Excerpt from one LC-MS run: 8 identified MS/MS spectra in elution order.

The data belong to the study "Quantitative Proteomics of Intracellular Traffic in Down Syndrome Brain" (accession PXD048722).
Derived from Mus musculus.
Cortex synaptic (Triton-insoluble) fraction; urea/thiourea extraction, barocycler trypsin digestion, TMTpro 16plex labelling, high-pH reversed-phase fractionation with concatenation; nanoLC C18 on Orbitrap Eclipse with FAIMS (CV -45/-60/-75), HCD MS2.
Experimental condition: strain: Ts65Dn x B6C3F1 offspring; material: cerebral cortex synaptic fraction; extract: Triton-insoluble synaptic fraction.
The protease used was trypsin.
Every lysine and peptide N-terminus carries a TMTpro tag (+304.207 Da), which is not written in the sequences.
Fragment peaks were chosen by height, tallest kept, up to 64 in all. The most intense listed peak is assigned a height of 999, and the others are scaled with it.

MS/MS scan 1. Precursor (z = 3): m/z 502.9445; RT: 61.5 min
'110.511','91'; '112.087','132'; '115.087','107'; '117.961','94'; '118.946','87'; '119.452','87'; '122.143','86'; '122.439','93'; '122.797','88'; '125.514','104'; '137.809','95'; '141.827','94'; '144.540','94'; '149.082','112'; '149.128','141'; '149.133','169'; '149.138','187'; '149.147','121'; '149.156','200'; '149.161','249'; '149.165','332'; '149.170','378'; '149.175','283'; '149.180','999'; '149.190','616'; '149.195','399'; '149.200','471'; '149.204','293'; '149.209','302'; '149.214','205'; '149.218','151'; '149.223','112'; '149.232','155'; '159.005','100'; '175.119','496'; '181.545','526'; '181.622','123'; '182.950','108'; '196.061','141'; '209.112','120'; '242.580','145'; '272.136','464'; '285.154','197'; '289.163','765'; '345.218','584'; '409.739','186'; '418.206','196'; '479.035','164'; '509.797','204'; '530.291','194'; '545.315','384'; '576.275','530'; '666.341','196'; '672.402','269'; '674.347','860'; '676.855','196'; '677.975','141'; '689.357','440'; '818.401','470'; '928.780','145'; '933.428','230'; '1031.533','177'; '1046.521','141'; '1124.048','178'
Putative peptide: RLDELSAENR
Probability: 99%
Molecular formula: C56[13C]7H108N18[15N]2O22
Cleavages seen: 9 of 9
From protein: IQ motif and SEC7 domain-containing protein 3 (Iqsec3, Q3TES0)
Taxon: Mus musculus
Precursor neutral mass: 1505.812 Da
Stretches of unproven order: none
Annotated peaks: 112.09 (immonium R-NH3), 175.12 (y1), 272.14 (y2-NH3), 289.16 (y2), 345.22 (b3(2+)), 409.74 (b4(2+)), 418.21 (y3), 509.80 (b6(2+)), 545.32 (b7(2+)), 576.28 (y5), 672.40 (b3-NH3), 689.36 (y6), 818.40 (y7), 933.43 (y8), 1046.52 (y9)

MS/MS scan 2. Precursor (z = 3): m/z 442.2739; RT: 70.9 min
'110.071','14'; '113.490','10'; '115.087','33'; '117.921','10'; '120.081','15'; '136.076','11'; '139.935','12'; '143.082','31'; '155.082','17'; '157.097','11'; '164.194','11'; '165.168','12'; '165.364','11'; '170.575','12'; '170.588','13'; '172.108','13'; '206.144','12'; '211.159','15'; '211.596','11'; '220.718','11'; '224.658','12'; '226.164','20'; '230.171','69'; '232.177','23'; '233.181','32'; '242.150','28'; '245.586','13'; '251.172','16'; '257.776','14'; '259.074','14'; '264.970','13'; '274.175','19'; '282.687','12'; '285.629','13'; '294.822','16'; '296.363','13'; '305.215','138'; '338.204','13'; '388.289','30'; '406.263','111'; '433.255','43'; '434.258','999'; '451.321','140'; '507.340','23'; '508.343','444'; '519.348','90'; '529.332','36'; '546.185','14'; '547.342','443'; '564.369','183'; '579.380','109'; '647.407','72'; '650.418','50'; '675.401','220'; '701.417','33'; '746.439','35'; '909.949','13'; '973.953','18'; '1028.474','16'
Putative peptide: ELQAAGK
Probability: 99%
Molecular formula: C46[13C]14H103N11[15N]4O17
Cleavages seen: 6 of 6
Precursor neutral mass: 1323.800 Da
Stretches of unproven order: none
Annotated peaks: 115.09 (internal-AA-CO), 143.08 (internal-AA), 226.16 (y1(2+)), 242.15 (internal-LQ), 305.22 (whole tag), 406.26 (a1), 434.26 (b1), 451.32 (y1), 508.34 (y2), 519.35 (a2), 529.33 (b2-H2O), 547.34 (b2), 579.38 (y3), 647.41 (a3), 650.42 (y4), 675.40 (b3), 746.44 (b4)

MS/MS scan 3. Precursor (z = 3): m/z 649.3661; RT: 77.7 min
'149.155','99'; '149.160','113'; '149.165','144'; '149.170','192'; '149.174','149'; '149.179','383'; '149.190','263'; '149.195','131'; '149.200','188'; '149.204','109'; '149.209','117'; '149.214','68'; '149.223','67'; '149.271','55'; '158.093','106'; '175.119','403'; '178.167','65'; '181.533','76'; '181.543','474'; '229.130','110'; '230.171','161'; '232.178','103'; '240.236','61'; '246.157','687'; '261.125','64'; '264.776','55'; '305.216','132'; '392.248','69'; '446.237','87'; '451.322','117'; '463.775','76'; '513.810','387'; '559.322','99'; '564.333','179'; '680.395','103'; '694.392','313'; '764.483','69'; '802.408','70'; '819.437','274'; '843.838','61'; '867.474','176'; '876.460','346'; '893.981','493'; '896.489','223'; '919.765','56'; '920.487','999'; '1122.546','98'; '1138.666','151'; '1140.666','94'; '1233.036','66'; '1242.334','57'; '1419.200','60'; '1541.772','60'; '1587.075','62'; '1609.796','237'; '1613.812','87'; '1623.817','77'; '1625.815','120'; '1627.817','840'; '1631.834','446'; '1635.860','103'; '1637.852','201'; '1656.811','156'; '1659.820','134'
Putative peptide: SKSDTPYLAEAR
Probability: 99%
Molecular formula: C73[13C]14H142N18[15N]4O27
Cleavages seen: 8 of 11
From protein: Phosphatase and actin regulator 1 (Phactr1, Q2M3X8)
Taxon: Mus musculus
Precursor neutral mass: 1945.076 Da
Stretches of unproven order: S3-D4, P6-Y7, A9-E10
Annotated peaks: 158.09 (y1-NH3), 175.12 (y1), 229.13 (y2-NH3), 246.16 (y2), 305.22 (whole tag), 392.25 (b1), 446.24 (y4), 513.81 (b4(2+)), 559.32 (y5), 564.33 (b5(2+)), 694.39 (b7(2+)), 802.41 (y7-NH3), 819.44 (y7), 920.49 (y8), 1122.55 (y10)

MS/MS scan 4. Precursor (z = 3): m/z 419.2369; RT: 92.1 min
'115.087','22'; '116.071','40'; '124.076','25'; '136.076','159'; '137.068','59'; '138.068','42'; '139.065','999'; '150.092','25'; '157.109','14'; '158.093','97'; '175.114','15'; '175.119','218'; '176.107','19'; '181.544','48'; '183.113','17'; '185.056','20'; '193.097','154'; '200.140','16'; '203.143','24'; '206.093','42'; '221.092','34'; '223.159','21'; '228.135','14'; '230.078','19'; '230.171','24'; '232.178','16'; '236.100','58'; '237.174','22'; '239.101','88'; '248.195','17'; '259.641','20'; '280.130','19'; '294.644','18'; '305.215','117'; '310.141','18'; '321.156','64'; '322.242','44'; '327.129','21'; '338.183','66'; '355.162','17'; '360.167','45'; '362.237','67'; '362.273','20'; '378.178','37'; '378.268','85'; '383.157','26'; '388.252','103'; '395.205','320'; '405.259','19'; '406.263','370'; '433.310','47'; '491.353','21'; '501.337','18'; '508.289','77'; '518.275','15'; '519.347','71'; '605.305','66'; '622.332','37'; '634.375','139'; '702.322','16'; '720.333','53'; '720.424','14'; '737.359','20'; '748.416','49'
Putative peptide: TLDNLGYR
Probability: 99%
Molecular formula: C49[13C]7H91N13[15N]2O17
Cleavages seen: 7 of 7
From protein: Gamma-adducin (Add3, Q9QYB5)
Taxon: Mus musculus
Precursor neutral mass: 1254.689 Da
Stretches of unproven order: none
Annotated peaks: 136.08 (immonium Y), 157.11 (y1-H2O), 158.09 (y1-NH3), 175.12 (y1), 193.10 (internal-GY-CO), 200.14 (internal-NL-CO), 221.09 (internal-GY), 228.14 (internal-NL), 230.08 (internal-DN), 305.22 (whole tag), 321.16 (y2-NH3), 338.18 (y2), 378.18 (y3-NH3), 378.27 (a1), 395.21 (y3), 406.26 (b1), 491.35 (a2), 501.34 (b2-H2O), 508.29 (y4), 519.35 (b2), 605.31 (y5-NH3), 622.33 (y5), 634.38 (b3), 720.33 (y6-NH3), 720.42 (a4), 737.36 (y6), 748.42 (b4)

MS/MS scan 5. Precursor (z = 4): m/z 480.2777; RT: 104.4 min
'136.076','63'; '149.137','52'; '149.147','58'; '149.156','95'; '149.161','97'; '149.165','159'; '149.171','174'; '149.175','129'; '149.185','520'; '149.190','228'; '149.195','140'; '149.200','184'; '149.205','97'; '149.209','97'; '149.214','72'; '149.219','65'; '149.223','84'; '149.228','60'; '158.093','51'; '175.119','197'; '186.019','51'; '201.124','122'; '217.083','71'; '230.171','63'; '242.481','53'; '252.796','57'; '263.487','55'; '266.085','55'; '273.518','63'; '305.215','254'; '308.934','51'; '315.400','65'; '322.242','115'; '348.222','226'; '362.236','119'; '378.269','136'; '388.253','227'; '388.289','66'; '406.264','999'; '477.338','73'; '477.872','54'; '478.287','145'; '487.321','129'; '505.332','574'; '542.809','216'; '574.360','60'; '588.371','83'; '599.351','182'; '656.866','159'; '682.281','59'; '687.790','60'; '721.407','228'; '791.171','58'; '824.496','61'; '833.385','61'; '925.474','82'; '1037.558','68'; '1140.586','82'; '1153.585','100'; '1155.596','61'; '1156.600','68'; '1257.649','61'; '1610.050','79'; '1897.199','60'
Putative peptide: TVTDLENAYKR
Probability: 99%
Molecular formula: C72[13C]14H142N18[15N]4O26
Cleavages seen: 7 of 10
From protein: Beta-hexosaminidase subunit beta (Hexb, P20060)
Taxon: Mus musculus
Precursor neutral mass: 1917.082 Da
Stretches of unproven order: N7-K10
Annotated peaks: 136.08 (immonium Y), 158.09 (y1-NH3), 175.12 (y1), 305.22 (whole tag), 378.27 (a1), 406.26 (b1), 477.34 (a2), 478.29 (y5(2+)), 487.32 (b2-H2O), 505.33 (b2), 542.81 (y6(2+)), 588.37 (b3-H2O), 599.35 (y7(2+)), 656.87 (y8(2+)), 721.41 (b4), 824.50 (y4-NH3)

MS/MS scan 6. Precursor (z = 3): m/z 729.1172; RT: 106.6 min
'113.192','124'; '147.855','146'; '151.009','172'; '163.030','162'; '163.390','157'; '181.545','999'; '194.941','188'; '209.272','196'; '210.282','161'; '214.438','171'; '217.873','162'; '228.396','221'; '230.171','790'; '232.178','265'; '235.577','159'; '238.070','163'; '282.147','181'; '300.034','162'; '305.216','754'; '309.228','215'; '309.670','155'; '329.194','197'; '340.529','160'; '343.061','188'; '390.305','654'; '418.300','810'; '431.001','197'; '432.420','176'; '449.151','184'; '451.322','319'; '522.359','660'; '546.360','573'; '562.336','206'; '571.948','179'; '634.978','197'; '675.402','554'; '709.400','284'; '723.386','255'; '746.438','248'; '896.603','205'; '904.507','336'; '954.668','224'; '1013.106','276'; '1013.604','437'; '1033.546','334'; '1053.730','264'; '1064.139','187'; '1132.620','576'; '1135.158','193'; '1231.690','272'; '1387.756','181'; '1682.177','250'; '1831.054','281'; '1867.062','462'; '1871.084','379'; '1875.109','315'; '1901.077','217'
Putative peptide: IQEAGTEVVKAK
Probability: 99%
Molecular formula: C79[13C]21H172N18[15N]6O28
Cleavages seen: 10 of 11
From protein: Malate dehydrogenase, mitochondrial (Mdh2, P08249)
Taxon: Mus musculus
Precursor neutral mass: 2184.330 Da
Stretches of unproven order: G5-T6
Annotated peaks: 305.22 (whole tag), 390.31 (a1), 418.30 (b1), 451.32 (y1), 522.36 (y2), 546.36 (b2), 675.40 (b3), 746.44 (b4), 904.51 (b6), 954.67 (y3), 1033.55 (b7), 1053.73 (y4), 1132.62 (b8), 1231.69 (b9)

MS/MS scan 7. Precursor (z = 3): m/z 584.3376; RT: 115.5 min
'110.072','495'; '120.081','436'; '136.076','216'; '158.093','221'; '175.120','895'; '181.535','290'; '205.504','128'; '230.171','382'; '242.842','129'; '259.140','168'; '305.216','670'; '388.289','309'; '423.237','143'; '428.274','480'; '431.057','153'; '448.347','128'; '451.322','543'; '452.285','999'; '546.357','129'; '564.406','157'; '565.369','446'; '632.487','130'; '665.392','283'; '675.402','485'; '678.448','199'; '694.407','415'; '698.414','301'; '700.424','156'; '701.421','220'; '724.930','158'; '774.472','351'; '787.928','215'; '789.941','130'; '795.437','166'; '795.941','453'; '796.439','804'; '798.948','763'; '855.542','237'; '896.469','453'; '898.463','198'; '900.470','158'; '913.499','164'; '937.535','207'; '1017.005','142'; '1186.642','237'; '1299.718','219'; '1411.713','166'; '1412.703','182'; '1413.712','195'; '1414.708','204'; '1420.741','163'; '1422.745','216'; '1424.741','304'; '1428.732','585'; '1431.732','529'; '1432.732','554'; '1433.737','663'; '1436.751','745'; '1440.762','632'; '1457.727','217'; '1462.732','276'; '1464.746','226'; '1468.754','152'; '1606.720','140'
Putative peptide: FIESDKFTR
Probability: 99%
Molecular formula: C68[13C]14H129N15[15N]4O22
Cleavages seen: 6 of 8
From protein: Beta-adrenergic receptor kinase 1 (Grk2, Q99MK8)
Taxon: Mus musculus
Precursor neutral mass: 1749.991 Da
Stretches of unproven order: S4-D5, F7-T8
Annotated peaks: 120.08 (immonium F), 158.09 (y1-NH3), 175.12 (y1), 259.14 (y2-NH3), 305.22 (whole tag), 423.24 (y3), 428.27 (y4(2+)), 452.29 (b1), 565.37 (b2), 694.41 (b3), 855.54 (y4), 896.47 (b5), 1186.64 (y7), 1299.72 (y8)
Another precursor seems to contribute: IGAEVYHNLK, charge 3, m/z 584.68; its peaks: 451.32 (y1), 546.36 (b3), 564.41 (y2), 675.40 (b4), 678.45 (y3), 774.47 (b5), 937.54 (b6)

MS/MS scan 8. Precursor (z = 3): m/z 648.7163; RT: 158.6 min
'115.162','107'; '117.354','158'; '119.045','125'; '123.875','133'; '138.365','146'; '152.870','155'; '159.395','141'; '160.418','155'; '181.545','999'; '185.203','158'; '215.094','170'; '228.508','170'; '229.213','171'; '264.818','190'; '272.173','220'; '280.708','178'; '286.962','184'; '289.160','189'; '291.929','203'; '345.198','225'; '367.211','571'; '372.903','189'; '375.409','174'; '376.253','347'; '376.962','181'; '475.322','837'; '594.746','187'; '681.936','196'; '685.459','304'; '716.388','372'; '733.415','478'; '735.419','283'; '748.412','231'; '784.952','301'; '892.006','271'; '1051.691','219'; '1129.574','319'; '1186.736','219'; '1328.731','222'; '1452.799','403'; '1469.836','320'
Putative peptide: AVPLINAIDTGRFPR
Probability: 90%
Molecular formula: C82[13C]7H147N23[15N]2O23
Cleavages seen: 5 of 14
From protein: COMM domain-containing protein 10 (Commd10, Q8JZY2)
Taxon: Mus musculus
Precursor neutral mass: 1943.127 Da
Stretches of unproven order: P3-L4, I5-D9, T10-F13, P14-R15
Annotated peaks: 272.17 (y2), 367.21 (y6(2+)), 376.25 (b1), 475.32 (b2), 685.46 (b4), 716.39 (y6-NH3), 733.42 (y6), 735.42 (y13(2+)), 784.95 (y14(2+)), 1129.57 (y10-NH3), 1452.80 (y13-NH3), 1469.84 (y13)